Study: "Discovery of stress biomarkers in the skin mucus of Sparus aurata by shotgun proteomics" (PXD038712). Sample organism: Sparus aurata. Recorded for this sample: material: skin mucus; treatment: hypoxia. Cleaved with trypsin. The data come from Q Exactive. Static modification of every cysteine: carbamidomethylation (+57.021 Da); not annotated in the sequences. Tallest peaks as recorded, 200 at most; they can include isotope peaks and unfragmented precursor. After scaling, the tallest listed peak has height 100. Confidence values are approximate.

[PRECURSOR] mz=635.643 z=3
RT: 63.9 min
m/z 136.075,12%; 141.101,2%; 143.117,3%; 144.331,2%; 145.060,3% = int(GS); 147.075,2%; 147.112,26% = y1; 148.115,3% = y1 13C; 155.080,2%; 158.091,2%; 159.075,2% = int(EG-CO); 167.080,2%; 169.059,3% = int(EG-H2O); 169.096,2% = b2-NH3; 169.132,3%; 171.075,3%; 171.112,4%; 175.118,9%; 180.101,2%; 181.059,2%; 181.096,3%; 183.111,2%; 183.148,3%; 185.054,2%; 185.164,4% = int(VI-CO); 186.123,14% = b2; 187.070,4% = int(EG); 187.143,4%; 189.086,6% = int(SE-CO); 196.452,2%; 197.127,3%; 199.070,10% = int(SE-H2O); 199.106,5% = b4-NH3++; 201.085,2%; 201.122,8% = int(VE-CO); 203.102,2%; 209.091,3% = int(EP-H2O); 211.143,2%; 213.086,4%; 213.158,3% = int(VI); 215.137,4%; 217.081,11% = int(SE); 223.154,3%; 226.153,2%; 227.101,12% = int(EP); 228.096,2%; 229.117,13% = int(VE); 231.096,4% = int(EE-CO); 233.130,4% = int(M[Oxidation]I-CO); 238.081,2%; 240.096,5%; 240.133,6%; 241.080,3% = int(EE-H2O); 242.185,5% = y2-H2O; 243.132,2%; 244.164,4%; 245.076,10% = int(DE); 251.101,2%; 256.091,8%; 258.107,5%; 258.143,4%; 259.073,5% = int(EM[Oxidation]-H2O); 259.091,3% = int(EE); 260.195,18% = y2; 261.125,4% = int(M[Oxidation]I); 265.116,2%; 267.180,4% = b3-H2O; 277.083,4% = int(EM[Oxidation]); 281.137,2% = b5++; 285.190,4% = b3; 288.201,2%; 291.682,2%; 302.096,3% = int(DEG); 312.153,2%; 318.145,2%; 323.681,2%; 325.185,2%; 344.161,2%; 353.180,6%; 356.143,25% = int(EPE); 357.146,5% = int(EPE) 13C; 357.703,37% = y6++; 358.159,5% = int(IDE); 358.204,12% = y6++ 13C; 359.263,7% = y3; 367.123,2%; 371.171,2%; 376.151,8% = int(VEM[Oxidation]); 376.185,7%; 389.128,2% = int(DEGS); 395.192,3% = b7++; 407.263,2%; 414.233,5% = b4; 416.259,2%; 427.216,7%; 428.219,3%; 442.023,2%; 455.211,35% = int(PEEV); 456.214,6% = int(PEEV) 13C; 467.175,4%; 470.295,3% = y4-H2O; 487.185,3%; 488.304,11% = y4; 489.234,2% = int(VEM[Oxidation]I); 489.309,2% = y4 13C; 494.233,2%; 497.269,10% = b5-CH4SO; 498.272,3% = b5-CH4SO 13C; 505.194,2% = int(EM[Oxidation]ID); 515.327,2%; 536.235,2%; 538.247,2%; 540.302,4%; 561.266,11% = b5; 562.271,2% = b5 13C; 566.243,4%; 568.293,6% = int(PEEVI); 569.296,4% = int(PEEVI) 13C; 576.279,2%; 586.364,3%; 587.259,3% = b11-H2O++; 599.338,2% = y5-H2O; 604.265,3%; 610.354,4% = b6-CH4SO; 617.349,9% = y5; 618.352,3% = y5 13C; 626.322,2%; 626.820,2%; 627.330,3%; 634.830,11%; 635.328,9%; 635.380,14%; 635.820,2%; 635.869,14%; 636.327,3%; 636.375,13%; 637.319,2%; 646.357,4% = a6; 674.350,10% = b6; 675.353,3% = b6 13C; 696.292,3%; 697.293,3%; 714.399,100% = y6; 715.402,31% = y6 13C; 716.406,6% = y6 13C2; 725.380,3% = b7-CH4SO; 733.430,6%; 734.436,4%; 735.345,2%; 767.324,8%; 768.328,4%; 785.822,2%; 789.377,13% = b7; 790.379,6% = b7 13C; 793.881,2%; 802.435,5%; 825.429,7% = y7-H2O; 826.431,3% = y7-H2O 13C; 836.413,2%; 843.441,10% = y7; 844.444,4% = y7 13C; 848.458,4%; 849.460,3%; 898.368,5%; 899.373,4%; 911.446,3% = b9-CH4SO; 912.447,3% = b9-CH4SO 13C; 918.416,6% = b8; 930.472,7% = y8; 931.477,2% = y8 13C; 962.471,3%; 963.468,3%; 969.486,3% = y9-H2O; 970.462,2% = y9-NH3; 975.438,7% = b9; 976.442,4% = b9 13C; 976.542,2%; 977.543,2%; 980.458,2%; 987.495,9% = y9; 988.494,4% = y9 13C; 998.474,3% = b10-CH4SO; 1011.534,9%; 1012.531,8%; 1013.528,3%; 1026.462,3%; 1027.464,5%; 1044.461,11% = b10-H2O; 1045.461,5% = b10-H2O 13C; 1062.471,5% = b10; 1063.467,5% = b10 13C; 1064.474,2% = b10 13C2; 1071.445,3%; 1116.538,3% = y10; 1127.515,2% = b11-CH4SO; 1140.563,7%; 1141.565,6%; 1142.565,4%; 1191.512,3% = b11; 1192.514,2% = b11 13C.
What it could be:
1) GKVEM[Oxidation]IDEGSEPEEVIK [99%]
Modified residues: oxidation on M5
Formula: C80H133N19O32S
Calculated monoisotopic mass: 1903.9085 Da
Matched intensity: 64%
From protein: Scinderin like a (scinla, A0A671V506)
Species: Sparus aurata
Neutral mass: 1903.907 Da
Residues the ladder does not order: G1-K2